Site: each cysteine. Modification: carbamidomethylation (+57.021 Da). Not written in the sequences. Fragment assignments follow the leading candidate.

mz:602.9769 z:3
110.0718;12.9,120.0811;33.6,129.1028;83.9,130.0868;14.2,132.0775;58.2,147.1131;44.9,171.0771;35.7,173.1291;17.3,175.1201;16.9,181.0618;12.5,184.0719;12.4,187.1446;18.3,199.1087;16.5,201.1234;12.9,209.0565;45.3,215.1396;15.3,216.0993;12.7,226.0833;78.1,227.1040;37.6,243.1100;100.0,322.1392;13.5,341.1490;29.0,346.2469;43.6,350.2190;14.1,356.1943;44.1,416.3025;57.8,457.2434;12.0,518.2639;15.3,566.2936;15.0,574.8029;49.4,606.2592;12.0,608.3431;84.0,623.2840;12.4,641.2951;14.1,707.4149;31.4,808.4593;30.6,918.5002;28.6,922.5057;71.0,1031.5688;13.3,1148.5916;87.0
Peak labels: 147.1131 y1, 416.3025 y3, 129.1028 y1-H2O, 130.0868 y1-NH3, 606.2592 b10-NH3 2+
Suggested sequence: N[Deamidated]EEWVPENTKYRIK - 20%; NEEWVPEN[Deamidated]TKYRIK - 10%; NEEWVPENTKYRIK via the M+1 peak - 10%

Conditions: In terms of species, the sample is from Homo sapiens. Note that fragmentation was by HCD.